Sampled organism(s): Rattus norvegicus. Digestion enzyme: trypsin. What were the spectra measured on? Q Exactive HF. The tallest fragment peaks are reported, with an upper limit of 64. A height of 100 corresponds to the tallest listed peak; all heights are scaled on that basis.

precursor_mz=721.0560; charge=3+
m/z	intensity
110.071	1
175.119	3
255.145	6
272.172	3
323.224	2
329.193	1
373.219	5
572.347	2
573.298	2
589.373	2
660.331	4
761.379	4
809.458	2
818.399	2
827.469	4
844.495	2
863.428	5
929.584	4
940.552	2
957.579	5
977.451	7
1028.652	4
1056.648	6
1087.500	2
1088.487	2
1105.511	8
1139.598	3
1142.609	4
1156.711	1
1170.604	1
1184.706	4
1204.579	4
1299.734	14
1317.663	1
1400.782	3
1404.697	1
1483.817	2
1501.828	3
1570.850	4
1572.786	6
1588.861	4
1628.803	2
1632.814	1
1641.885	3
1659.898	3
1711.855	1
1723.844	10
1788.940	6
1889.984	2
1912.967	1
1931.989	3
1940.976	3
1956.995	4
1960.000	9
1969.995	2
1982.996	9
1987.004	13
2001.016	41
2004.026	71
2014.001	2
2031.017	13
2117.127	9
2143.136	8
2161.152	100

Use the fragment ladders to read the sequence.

The precursor sits at m/z 721.0560 with charge 3+, so the neutral mass is 2160.146 Da.

y-ion ladder, read starting at the C-terminus, from H2O plus a proton (19.018):
y1 175.119: +156.101 = R
y2 272.172: +97.053 = P
y3 373.219: +101.047 = T
y5 573.298: +200.079 = possibly A + E (order not shown)
y6 660.331: +87.033 = S
y7 761.379: +101.048 = T
y9 977.451: +216.072 = possibly D + T, or E + S (order not shown)
y10 1105.511: +128.060 = Q
y11 1204.579: +99.068 = V
y12 1317.663: +113.084 = L/I
y13 1404.697: +87.034 = S
y15 1572.786: +168.089 = possibly A + P (order not shown)
The gap from the last y ion to the whole peptide (MH+) is 588.37, which corresponds to possibly Q + R, after taking off the terminal +304.21 (order not shown)

Beginning at a proton (1.007), read the b ions from the N-terminus:
b2 589.373: +588.366 = possibly Q + R, after taking off the terminal +304.21 (order not shown)
b? 844.495: +255.122 = a gap of unknown composition
b? 957.579: +113.084 = L/I
b? 1056.648: +99.069 = V
b? 1184.706: +128.058 = Q
b? 1299.734: +115.028 = D
b? 1400.782: +101.048 = T
b? 1501.828: +101.046 = T
b? 1588.861: +87.033 = S
b? 1659.898: +71.037 = A
b? 1788.940: +129.042 = E
b? 1889.984: +101.044 = T
MH+ - H2O - last b ion: 253.16 = possibly P + R (order not shown)

Result: {588.366}{168.089}SLVQDTTSAETPR, incomplete where a mass is shown. L stands for leucine or isoleucine, which have the same mass.

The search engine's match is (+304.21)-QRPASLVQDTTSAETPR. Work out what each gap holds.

588.366 Da is (+304.21)-QR, whose residues add up to 588.367.
168.089 Da is PA, whose residues add up to 168.090.
The whole peptide comes to 2160.146 Da, against 2160.146 measured.

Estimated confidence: firm
Fragment ions:
175.12  y1
255.15  y2-NH3
272.17  y2
373.22  y3
572.35  b2-NH3
573.30  y5
589.37  b2
660.33  y6
761.38  y7
827.47  b5-NH3
844.50  b5
929.58  a6
940.55  b6-NH3
957.58  b6
977.45  y9
1028.65  a7
1056.65  b7
1087.50  y10-H2O
1088.49  y10-NH3
1105.51  y10
1156.71  a8
1184.71  b8
1204.58  y11
1299.73  b9
1317.66  y12
1400.78  b10
1404.70  y13
1483.82  b11-H2O
1501.83  b11
1570.85  b12-H2O
1572.79  y15
1588.86  b12
1641.89  b13-H2O
1659.90  b13
1711.86  y16-NH3
1788.94  b14
1889.98  b15
2161.15  p